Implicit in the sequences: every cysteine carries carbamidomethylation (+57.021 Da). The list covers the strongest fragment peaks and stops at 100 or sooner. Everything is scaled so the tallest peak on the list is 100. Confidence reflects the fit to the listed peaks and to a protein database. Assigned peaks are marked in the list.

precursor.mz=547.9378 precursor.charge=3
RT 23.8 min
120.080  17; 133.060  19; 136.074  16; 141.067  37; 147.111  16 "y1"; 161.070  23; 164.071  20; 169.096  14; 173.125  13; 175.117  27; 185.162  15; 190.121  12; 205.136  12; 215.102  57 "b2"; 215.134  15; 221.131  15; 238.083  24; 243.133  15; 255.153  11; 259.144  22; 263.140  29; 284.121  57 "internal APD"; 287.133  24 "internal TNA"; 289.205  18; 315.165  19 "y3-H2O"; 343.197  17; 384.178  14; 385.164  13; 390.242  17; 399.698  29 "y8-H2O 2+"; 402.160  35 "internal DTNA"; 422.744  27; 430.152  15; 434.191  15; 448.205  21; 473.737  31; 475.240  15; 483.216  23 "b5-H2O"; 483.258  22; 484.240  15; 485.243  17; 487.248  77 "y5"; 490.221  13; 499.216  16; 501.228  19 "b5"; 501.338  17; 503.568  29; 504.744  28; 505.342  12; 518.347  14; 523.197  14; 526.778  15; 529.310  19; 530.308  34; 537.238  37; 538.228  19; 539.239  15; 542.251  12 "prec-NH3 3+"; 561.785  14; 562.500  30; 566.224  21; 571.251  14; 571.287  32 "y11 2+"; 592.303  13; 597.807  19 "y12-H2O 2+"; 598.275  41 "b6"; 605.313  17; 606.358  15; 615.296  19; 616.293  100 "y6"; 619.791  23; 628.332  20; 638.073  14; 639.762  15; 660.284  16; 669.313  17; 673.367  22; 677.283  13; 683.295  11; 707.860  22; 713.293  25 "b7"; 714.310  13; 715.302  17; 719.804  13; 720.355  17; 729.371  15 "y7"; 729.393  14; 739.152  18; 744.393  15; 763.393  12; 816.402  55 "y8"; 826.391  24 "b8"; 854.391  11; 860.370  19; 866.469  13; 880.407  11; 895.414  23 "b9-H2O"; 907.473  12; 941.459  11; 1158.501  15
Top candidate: VDTNAPDLSLEGPEGK, 99%
Modified residues: none | Elemental formula: C69H112N18O28 | Calculated monoisotopic mass: 1640.7893 Da | Mass error: +1.4 ppm | Bond coverage: 9 of 15 | Protein: Neuroblast differentiation-associated protein AHNAK (AHNAK, Q09666) | Order not fixed by the main ion series: V1-D2, T3-A5, G12-G15

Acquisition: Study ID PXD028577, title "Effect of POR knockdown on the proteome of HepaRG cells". Biological source: Homo sapiens. The sample: strain: HepaRG; material: differentiated HepaRG cells. The digestion used trypsin. Instrument: 6550 iFunnel Q-TOF LC/MS.